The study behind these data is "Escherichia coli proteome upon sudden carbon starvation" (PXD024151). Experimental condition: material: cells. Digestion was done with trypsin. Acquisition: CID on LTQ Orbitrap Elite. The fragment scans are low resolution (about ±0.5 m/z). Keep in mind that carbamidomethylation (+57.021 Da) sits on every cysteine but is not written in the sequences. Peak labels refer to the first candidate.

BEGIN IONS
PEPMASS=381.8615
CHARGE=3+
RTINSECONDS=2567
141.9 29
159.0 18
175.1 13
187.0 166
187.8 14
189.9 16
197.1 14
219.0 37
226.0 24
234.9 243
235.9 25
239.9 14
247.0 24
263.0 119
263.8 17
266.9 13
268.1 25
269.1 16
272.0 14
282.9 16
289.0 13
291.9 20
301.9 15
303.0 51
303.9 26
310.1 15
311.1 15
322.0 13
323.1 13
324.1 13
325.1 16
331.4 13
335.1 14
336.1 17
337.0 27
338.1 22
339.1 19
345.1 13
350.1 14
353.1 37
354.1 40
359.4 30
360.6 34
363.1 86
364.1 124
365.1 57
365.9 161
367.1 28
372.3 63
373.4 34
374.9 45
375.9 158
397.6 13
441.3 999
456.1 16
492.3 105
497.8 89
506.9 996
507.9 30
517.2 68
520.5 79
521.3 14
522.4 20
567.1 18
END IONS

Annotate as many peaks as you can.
[(303.0, "y2 +KR"), (517.2, "y4 +TL"), (441.3, "y7^2 +SNY"), (506.9, "y8^2 +M"), (263.0, "b2 +MM"), (497.8, "y8-H2O^2"), (234.9, "a2"), (375.9, "parent-H2O^3")]

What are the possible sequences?
MMSNYTLKR 98%

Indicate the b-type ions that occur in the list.
b2.